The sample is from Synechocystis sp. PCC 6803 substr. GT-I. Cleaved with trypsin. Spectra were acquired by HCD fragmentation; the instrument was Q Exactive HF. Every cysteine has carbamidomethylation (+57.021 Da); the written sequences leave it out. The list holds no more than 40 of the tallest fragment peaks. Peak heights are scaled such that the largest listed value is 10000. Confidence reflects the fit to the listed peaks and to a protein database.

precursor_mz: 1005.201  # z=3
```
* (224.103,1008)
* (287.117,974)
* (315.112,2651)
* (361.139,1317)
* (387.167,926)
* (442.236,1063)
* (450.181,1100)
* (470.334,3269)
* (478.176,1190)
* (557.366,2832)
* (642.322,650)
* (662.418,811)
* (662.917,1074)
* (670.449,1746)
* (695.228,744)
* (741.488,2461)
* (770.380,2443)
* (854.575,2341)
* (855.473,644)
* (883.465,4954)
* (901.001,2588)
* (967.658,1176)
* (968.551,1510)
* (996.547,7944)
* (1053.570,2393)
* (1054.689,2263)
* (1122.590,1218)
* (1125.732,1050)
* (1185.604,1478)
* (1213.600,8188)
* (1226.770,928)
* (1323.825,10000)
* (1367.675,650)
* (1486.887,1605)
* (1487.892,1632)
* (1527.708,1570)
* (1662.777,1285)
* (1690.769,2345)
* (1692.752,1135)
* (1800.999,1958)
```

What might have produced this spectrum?
DAIRDAQLIGCPGCYPTASLLALSPLLK, 99%

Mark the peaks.
315.112 = internal GCP, 442.236 = b8²⁺, 470.334 = y4, 478.176 = internal PGCY, 557.366 = y5, 642.322 = b6, 662.418 = y13²⁺, 662.917 = y13²⁺ isotope, 670.449 = y6, 741.488 = y7, 770.380 = b7, 854.575 = y8, 855.473 = a8, 883.465 = b8, 901.001 = y17²⁺, 967.658 = y9, 968.551 = a9, 996.547 = b9, 1053.570 = b10, 1054.689 = y10, 1125.732 = y11, 1185.604 = a11, 1213.600 = b11, 1226.770 = y12, 1323.825 = y13, 1367.675 = b13, 1486.887 = y14, 1487.892 = y14 isotope, 1527.708 = b14, 1662.777 = a15, 1690.769 = b15, 1800.999 = y17

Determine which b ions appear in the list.
b6, b7, b8, b9, b10, b11, b13, b14 and b15.

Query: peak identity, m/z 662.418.
The signal at m/z 662.418 corresponds to y13²⁺, namely the last 13 residues (PTASLLALSPLLK), charge 2+.

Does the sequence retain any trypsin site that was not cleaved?
1, namely after R4.

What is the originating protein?
N-acetyl-gamma-glutamyl-phosphate reductase (argC, P54899), residues 141 to 168.